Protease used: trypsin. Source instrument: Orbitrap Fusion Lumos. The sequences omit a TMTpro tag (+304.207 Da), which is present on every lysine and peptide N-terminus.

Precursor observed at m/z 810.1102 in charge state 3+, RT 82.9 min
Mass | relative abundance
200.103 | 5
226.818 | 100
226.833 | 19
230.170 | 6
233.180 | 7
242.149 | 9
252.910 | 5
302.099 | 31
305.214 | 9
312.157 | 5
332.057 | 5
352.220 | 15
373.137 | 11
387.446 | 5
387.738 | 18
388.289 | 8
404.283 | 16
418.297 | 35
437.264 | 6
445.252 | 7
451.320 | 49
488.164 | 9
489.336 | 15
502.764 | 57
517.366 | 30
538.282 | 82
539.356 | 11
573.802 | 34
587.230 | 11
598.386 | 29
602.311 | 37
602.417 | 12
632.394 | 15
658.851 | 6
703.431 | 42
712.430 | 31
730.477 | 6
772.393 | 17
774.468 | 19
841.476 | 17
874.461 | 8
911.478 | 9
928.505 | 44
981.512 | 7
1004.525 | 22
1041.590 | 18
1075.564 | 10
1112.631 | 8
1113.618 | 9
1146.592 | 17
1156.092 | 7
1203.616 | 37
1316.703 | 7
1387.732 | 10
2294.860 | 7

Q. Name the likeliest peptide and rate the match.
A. IVN(+0.98)AADDAAGLAISENFK
Confidence in the match: 0.99

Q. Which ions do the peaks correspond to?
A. internal AAG = 200.103, internal AGL = 242.149, internal ADD = 302.099, tag ion = 305.214, internal N(+0.98)AAD = 373.137, b1 = 418.297, y1 = 451.320, b2 = 517.366, y2 = 598.386, b3 = 632.394, b4 = 703.431, y3 = 712.430, b5 = 774.468, y4 = 841.476, y5-NH3 = 911.478, y5 = 928.505, b7 = 1004.525, y6 = 1041.590, b8 = 1075.564, y7 = 1112.631, b9 = 1146.592, b10 = 1203.616, b11 = 1316.703, b12 = 1387.732

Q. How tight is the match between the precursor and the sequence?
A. The m/z should be 810.1120 in theory, so the error is -2.3 ppm.

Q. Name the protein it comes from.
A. Flagellin (AZI86_09405, A0A150WRX7), residues 38 to 55; it is shared, with other genes numbering 4.

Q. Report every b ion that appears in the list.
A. b1, b2, b3, b4, b5, b7, b8, b9, b10, b11 and b12.

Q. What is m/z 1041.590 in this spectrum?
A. Ion: y6. m/z: 1041.590. Corresponds to the last 6 residues (ISENFK), charge 1+.